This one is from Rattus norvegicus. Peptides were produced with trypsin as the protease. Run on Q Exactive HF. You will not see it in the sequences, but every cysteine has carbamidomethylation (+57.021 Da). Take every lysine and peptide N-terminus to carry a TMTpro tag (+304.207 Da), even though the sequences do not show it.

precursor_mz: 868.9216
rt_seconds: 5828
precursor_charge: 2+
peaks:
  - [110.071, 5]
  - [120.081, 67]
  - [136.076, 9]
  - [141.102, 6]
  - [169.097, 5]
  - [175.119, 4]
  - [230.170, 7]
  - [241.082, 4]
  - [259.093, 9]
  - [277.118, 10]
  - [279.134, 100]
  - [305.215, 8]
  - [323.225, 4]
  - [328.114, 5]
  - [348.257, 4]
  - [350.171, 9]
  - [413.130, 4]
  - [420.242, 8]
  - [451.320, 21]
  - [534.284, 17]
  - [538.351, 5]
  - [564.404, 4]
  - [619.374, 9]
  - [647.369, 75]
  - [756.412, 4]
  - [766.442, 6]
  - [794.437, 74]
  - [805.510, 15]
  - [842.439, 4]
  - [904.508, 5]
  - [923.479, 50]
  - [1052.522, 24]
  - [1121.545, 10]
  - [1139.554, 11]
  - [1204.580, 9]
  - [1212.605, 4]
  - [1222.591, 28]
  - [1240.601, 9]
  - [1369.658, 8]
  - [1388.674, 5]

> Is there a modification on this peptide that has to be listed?
The answer is no.

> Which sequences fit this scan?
{"DNLFEESTFAPY": 0.99}

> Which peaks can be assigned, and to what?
[(120.08, "imm F"), (136.08, "imm Y"), (141.10, "int. AP-CO"), (169.10, "int. AP"), (241.08, "int. EE-H2O"), (259.09, "int. EE"), (277.12, "int. FE"), (279.13, "y2"), (305.22, "tag ion"), (350.17, "y3"), (420.24, "b1"), (534.28, "b2"), (619.37, "a3"), (647.37, "b3"), (766.44, "a4"), (794.44, "b4"), (923.48, "b5"), (1052.52, "b6"), (1121.55, "b7-H2O"), (1139.55, "b7"), (1212.61, "a8"), (1222.59, "b8-H2O"), (1240.60, "b8"), (1369.66, "b9-H2O")]

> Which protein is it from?
Reticulon-1 (Rtn1, Q64548), residues 250 to 261.

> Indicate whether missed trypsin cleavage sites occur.
Zero missed sites.